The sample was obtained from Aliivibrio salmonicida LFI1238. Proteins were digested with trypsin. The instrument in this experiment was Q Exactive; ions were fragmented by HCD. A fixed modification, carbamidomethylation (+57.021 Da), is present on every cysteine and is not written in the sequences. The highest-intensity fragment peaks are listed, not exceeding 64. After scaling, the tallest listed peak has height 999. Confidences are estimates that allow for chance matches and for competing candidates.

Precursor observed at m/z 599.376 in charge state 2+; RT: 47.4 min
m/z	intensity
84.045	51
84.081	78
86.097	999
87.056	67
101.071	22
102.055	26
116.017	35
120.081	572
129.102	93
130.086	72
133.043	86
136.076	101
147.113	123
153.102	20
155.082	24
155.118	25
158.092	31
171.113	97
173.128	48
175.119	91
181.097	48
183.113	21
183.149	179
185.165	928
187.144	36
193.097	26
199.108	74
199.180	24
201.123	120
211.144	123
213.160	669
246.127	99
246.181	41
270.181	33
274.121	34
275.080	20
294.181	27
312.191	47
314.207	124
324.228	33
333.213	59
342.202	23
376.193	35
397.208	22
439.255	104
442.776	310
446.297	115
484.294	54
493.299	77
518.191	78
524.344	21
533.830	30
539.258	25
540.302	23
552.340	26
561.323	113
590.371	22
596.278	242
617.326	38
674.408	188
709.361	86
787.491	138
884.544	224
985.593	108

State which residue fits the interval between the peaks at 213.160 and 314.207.
The step is 101.047; threonine (T) has residue mass 101.048 and matches it.

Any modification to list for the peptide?
No modification to report.

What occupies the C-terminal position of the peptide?
K = lysine.

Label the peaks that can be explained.
86.097: immonium L/I | 185.165: a2 | 213.160: b2 | 442.776: y8^2 | 884.544: y8 | 674.408: y6 | 183.149: int(PL-CO) | 787.491: y7 | 314.207: b3 | 211.144: int(PL) | 147.113: y1 | 201.123: int(VT) | 446.297: y4 | 561.323: y5 | 985.593: y9 | 439.255: int(PLLD) | 171.113: int(TP-CO) | 129.102: y1-H2O | 84.081: immonium K-NH3 | 493.299: y9^2 | 199.108: int(TP) | 130.086: y1-NH3 | 333.213: y3 | 484.294: y9-H2O^2 | 181.097: int(TP-H2O) | 173.128: int(VT-CO) | 312.191: int(TPL) | 246.181: y2 | 324.228: int(PLL) | 533.830: y10-H2O^2 | 294.181: int(TPL-H2O) | 552.340: int(PLLDL) | 342.202: int(LLD) | 590.371: p-H2O^2 | 183.113: int(VT-H2O) | 524.344: b5

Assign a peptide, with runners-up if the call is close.
- LVTPLLDLSVK	99%
Probable co-eluting peptide: CIEDFCNFLGYSNR, 3+, precursor 598.92. Ions: 175.119: y1 | 274.121: b2 | 376.193: y3 | 518.191: b4 | 539.258: y4 | 596.278: y5 | 709.361: y6